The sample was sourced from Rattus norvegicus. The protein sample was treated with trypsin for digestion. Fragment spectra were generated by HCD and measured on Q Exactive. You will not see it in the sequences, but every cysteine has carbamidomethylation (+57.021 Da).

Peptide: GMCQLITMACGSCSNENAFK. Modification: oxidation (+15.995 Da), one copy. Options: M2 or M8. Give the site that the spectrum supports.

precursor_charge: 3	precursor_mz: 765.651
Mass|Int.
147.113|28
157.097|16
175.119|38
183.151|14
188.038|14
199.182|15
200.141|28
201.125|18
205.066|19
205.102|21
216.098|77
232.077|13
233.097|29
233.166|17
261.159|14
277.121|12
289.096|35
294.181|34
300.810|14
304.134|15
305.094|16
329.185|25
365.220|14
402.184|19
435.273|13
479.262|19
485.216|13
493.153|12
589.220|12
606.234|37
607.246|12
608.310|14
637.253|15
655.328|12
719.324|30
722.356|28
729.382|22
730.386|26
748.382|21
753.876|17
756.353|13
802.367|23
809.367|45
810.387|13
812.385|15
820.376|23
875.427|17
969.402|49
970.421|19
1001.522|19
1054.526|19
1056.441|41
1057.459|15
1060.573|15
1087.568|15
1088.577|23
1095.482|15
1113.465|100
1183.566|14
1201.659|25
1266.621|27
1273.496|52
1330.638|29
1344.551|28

The site is M2, and the peptide is written GM[+15.9949]CQLITMACGSCSNENAFK. M2 accounts for b5 at 606.234, b6 at 719.324 and b7 at 820.376, which M8 cannot do.

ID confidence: almost certain, 99%
Matched peaks: [(1113.465, "y10"), (1273.496, "y11"), (969.402, "y8"), (809.367, "y7"), (1056.441, "y9"), (606.234, "b5"), (289.096, "CQ internal"), (294.181, "y2"), (719.324, "b6"), (233.097, "TM internal"), (1344.551, "y12"), (722.356, "y6"), (147.113, "y1"), (820.376, "b7"), (802.367, "b7-H2O"), (205.102, "TM-CO internal"), (479.262, "y4"), (205.066, "b2"), (402.184, "CQL internal"), (305.094, "CGS internal"), (637.253, "y11^2+"), (304.134, "TMA internal"), (608.310, "y5"), (365.220, "y3"), (232.077, "AC internal"), (485.216, "y8^2+"), (589.220, "b5-NH3"), (493.153, "b4"), (655.328, "b6-CH4SO")]